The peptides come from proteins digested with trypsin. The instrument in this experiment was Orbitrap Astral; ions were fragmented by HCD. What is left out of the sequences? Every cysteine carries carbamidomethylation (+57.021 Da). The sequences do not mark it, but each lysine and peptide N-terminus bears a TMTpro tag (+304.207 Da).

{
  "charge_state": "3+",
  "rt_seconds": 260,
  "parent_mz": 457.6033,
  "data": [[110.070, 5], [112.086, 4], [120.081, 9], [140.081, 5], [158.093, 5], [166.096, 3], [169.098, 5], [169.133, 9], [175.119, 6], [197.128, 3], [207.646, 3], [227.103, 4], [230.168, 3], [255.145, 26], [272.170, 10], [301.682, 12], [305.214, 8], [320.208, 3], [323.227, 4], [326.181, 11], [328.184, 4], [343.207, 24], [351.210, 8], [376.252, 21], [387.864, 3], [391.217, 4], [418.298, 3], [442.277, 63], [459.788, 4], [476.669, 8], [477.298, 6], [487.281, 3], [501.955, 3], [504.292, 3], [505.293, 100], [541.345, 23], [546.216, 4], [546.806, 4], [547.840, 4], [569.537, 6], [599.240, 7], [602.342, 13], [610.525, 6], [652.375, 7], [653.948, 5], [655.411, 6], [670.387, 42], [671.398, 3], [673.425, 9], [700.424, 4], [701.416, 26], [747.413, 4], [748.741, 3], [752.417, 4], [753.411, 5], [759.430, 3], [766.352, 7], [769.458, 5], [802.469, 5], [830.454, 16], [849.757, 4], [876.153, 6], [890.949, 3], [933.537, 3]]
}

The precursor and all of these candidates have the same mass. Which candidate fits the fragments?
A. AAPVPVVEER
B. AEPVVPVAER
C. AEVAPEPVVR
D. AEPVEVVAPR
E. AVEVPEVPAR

Which one? D, AEPVEVVAPR.

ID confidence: 0.99
Annotation: 175.119 is y1; 272.170 is y2; 343.207 is y3; 442.277 is y4; 541.345 is y5; 670.387 is y6; 769.458 is y7; 376.252 is b1; 505.293 is b2; 602.342 is b3; 701.416 is b4; 830.454 is b5; 158.093 is y1-NH3; 255.145 is y2-NH3; 326.181 is y3-NH3; 652.375 is y6-H2O; 752.417 is y7-NH3; 487.281 is b2-H2O; 477.298 is a2; 169.098 is internal-AP; 169.133 is internal-PV-CO; 197.128 is internal-PV; 227.103 is internal-EP; 328.184 is internal-VEV; 112.086 is imm. R-NH3; 305.214 is cleaved tag